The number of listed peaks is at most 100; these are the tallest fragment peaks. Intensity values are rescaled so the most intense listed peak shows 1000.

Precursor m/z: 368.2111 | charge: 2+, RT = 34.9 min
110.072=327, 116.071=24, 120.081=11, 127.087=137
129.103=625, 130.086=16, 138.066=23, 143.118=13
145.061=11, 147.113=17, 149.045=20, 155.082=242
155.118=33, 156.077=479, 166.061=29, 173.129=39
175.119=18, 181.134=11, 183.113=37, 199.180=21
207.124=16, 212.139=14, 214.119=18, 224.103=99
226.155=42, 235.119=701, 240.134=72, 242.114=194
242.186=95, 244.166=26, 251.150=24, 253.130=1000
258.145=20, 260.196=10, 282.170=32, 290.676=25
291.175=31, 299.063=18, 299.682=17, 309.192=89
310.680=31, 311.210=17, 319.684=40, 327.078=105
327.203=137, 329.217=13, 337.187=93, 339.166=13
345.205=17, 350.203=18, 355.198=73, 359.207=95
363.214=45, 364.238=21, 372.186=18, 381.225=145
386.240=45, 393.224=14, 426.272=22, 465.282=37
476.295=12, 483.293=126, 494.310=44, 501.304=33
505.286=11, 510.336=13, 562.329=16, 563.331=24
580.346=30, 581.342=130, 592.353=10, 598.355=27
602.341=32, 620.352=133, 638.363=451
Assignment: PGSIKPH, 99%
Modifications: none | Molecular formula: C33H54N10O9 | Matched intensity: 78% | Bonds covered: 6 of 6 | Organism: Homo sapiens | Neutral mass: 734.408 Da
Fragment assignments: y2 = 253.130, y2-H2O = 235.119, y1 = 156.077, y6 = 638.363, imm(H) = 110.072, b2 = 155.082, b3 = 242.114, y3 = 381.225, a4 = 327.203, a2 = 127.087, y6-H2O = 620.352, y5 = 581.342, b5 = 483.293, b3-H2O = 224.103, int(IK) = 242.186, prec-H2O²⁺ = 359.207, b4-H2O = 337.187, b4 = 355.198, int(GSI-H2O) = 240.134, int(GSIK) = 386.240, y3-H2O = 363.214, y4 = 494.310, int(KP) = 226.155, y6²⁺ = 319.684, b5-H2O = 465.282, y5-H2O²⁺ = 282.170, y6-H2O²⁺ = 310.680, y5²⁺ = 291.175, b6 = 580.346, b6²⁺ = 290.676, y5-H2O = 563.331, y1-H2O = 138.066, int(SIKP) = 426.272, int(GSI) = 258.145, a3 = 214.119, int(SIK-H2O) = 311.210, b6-H2O = 562.329, int(SIK) = 329.217, y4-H2O = 476.295, int(GS) = 145.061

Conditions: Origin (species): Homo sapiens. The peptide ions were fragmented by HCD.